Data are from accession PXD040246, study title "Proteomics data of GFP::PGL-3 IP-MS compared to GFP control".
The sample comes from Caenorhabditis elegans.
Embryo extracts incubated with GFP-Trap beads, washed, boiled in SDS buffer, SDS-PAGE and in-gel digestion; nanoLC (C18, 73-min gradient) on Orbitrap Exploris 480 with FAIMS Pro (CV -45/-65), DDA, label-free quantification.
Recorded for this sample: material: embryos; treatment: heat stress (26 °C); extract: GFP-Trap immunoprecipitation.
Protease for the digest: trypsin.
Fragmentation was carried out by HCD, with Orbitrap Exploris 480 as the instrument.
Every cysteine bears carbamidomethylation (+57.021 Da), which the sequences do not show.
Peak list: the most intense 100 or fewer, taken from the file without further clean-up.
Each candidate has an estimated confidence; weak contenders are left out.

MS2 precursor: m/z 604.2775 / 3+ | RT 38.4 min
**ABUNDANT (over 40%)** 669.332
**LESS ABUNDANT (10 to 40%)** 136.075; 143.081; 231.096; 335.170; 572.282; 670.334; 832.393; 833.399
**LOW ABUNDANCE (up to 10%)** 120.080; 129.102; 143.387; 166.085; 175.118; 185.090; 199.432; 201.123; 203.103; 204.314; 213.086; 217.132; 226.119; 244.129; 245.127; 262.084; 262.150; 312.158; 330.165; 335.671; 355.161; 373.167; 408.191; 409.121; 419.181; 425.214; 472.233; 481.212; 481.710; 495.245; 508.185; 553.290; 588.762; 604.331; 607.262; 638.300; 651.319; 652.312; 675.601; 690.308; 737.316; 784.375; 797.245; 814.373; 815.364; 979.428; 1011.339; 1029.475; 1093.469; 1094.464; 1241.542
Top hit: AATEVVM[+15.9949]NM[+15.9949]YPFYSR (99%)
Modified residues: oxidation on M7 and oxidation on M9
Chemical formula: C80H119N19O25S2
Cleavages seen: 12 of 14
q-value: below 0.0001
Organism: Caenorhabditis elegans
Precursor neutral mass: 1809.811 Da
Annotated peaks: y5 669.33 | y5 isotope 670.33 | imm Y 136.08 | b8 832.39 | y5++ 335.17 | b2 143.08 | int(TE) 231.10 | y4 572.28 | b8 isotope 833.40 | int(TEV) 330.17 | y1 175.12 | b3 244.13 | y8 1093.47 | y3 425.21 | b9 979.43 | int(M[+15.9949]N) 262.08 | b4-H2O 355.16 | int(TE-CO) 203.10 | imm F 120.08 | y7-H2O++ 481.21 | y5++ isotope 335.67 | int(TE-H2O) 213.09 | y2 262.15 | y8 isotope 1094.46 | y8-CH4SO 1029.48 | y7-H2O++ isotope 481.71 | y3-NH3 408.19 | b6-H2O 553.29 | y2-NH3 245.13 | b8-NH3 815.36 | b5 472.23 | int(M[+15.9949]NM[+15.9949]) 409.12 | b8-H2O 814.37 | int(VM[+15.9949]NM[+15.9949]) 508.19 | y5-NH3 652.31 | y5-H2O 651.32 | b4 373.17 | b3-H2O 226.12